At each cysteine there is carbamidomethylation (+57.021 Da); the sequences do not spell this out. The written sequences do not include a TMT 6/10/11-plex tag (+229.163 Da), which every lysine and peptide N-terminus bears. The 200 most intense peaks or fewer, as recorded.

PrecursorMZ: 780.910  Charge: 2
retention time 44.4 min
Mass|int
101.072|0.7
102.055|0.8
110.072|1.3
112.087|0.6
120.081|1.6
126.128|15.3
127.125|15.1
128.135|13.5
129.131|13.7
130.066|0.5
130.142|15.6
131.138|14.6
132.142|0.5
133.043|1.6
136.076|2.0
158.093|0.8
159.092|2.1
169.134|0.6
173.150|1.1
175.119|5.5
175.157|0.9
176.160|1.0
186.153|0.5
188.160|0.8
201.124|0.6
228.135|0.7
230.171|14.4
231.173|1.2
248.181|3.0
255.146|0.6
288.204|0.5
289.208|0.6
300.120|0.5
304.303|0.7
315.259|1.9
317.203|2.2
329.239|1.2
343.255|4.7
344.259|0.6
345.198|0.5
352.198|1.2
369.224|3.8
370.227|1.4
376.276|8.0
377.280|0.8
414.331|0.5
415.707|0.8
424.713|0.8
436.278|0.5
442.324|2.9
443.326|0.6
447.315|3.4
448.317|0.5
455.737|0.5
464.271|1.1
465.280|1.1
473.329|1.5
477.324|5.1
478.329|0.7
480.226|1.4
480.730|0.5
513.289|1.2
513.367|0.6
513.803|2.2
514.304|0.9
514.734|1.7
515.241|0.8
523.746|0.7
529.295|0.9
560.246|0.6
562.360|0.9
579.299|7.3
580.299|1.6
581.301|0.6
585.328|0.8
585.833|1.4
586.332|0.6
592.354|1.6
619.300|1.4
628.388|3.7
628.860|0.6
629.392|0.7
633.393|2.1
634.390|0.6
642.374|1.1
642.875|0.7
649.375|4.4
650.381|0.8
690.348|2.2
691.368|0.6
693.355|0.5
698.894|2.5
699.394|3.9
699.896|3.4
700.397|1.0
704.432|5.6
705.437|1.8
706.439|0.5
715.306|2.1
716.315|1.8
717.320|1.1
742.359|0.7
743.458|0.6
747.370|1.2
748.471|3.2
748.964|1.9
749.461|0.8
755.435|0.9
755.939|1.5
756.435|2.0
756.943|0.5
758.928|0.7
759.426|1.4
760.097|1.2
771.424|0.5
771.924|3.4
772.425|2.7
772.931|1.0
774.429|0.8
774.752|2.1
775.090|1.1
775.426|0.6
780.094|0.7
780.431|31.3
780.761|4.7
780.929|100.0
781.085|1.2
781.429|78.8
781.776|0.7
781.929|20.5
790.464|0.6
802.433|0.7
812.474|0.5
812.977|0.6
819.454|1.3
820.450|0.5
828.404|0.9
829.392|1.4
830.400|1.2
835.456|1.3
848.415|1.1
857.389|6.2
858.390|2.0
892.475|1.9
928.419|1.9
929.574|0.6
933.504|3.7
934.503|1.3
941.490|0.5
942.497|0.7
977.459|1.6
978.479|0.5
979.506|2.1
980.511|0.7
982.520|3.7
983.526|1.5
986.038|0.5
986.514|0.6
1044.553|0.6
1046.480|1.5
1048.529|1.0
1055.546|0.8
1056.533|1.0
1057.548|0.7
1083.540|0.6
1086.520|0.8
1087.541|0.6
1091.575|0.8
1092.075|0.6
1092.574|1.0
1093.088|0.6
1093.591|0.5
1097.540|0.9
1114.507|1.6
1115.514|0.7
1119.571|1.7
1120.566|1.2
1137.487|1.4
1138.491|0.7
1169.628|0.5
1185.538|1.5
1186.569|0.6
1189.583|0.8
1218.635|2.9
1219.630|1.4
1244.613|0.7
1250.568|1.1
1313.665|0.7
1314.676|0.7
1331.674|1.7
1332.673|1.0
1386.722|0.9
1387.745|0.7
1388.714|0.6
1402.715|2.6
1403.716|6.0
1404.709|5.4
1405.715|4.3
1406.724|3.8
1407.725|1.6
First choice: SFDYDAWAK 0.99
PTMs: only the fixed ones | Elemental formula: C68[13C]8H107N13[15N]2O20 | Calculated mass: 1559.8026 Da | Matched intensity: 28% | Bond coverage: 8 of 8 | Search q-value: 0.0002 | Protein's organism: Rattus norvegicus | Order not fixed by the main ion series: none
Assigned peaks: {"120.081": "F immonium", "126.128": "tag reporter", "127.125": "tag reporter", "128.135": "tag reporter", "129.131": "tag reporter", "130.142": "tag reporter", "131.138": "tag reporter", "132.142": "tag reporter isotope", "136.076": "Y immonium", "159.092": "W immonium", "230.171": "whole tag", "231.173": "whole tag isotope", "289.208": "a1+", "317.203": "b1+", "376.276": "y1+", "377.280": "y1+ isotope", "436.278": "a2+", "447.315": "y2+", "448.317": "y2+ isotope", "464.271": "b2+", "579.299": "b3+", "580.299": "b3+ isotope", "581.301": "b3+ 2nd isotope", "633.393": "y3+", "634.390": "y3+ isotope", "704.432": "y4+", "705.437": "y4+ isotope", "706.439": "y4+ 2nd isotope", "742.359": "b4+", "802.433": "y5-NH3+", "819.454": "y5+", "820.450": "y5+ isotope", "829.392": "a5+", "830.400": "a5+ isotope", "857.389": "b5+", "858.390": "b5+ isotope", "928.419": "b6+", "982.520": "y6+", "983.526": "y6+ isotope", "1097.540": "y7+", "1114.507": "b7+", "1115.514": "b7+ isotope", "1185.538": "b8+", "1244.613": "y8+"}

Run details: Derived from Rattus norvegicus. Experimental condition: material: adenohypophysis; multiplexed conditions: negative control and GnRH (gonadorelin) treated. The digesting enzyme was trypsin. The mass spectrometer used was Q Exactive HF, with HCD as the fragmentation method.